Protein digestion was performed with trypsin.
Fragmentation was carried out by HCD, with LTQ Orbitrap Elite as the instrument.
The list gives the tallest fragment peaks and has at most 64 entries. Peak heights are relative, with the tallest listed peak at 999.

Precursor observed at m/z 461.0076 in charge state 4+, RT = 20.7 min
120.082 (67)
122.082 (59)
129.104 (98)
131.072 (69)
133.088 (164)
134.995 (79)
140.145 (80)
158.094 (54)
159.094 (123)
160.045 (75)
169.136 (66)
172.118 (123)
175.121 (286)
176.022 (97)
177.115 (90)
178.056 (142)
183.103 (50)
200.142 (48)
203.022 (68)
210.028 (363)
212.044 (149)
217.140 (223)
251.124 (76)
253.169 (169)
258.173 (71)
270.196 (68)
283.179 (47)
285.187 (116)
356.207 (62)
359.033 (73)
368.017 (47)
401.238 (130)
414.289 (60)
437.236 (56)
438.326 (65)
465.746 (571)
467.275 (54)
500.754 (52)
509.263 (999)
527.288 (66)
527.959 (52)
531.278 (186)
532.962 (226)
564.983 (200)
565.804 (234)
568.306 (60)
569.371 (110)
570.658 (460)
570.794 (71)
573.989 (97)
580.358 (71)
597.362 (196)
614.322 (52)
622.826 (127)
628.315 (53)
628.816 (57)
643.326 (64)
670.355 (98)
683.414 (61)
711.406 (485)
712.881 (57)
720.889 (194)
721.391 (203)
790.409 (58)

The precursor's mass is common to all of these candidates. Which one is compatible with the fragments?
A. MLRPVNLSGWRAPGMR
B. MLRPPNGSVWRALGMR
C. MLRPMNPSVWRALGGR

A, peptide MLRPVNLSGWRAPGMR. Matching the b and y ions to the spectrum gives 14 for A, 5 for B and 5 for C.

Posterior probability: 0.90
Explained peaks: 158.094 y1-NH3, 159.094 Imm-W, 175.121 y1, 217.140 a2, 270.196 int(LR), 356.207 b6^2, 401.238 b3, 437.236 y7^2, 465.746 y8^2, 467.275 int(RPVN), 500.754 y9-NH3^2, 509.263 y9^2, 531.278 y5, 532.962 y14^3, 565.804 y10^2, 569.371 a5, 570.658 y15^3, 597.362 b5, 622.826 y11^2, 670.355 y6-NH3, 683.414 a6, 711.406 b6, 720.889 y13^2, 721.391 y13^2 13C